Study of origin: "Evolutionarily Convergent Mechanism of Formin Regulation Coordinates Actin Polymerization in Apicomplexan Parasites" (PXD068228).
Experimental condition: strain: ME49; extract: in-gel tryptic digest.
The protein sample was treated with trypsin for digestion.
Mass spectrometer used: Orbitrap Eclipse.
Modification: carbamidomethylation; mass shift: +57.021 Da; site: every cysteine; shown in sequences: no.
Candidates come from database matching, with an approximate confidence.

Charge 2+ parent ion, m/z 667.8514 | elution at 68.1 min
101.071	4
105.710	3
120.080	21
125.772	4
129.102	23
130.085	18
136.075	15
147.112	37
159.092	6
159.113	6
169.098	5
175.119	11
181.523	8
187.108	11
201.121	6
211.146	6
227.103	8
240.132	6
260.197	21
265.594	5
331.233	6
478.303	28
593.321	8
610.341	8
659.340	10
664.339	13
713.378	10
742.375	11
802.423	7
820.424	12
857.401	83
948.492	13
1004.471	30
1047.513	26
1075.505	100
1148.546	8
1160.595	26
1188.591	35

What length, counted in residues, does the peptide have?
11 residues in total.

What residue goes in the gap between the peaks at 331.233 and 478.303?
The step is 147.070; phenylalanine (F) has residue mass 147.068 and matches it.

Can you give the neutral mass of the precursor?
Neutral mass: 1333.688 Da; formula: (m/z − 1.00728) × 2.

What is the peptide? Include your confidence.
DVERLEDFALK
How sure: high

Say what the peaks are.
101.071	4 ?
105.710	3 ?
120.080	21 imm. F
125.772	4 ?
129.102	23 y_1-18
130.085	18 y_1-17
136.075	15 ?
147.112	37 y_1
159.092	6 ?
159.113	6 ?
169.098	5 ?
175.119	11 ?
181.523	8 ?
187.108	11 a_2
201.121	6 ?
211.146	6 ?
227.103	8 ?
240.132	6 ?
260.197	21 y_2
265.594	5 ?
331.233	6 y_3
478.303	28 y_4
593.321	8 ?
610.341	8 y_10^2
659.340	10 parent-17^2
664.339	13 ?
713.378	10 ?
742.375	11 b_6
802.423	7 ?
820.424	12 ?
857.401	83 b_7
948.492	13 ?
1004.471	30 b_8
1047.513	26 a_9
1075.505	100 b_9
1148.546	8 ?
1160.595	26 a_10
1188.591	35 b_10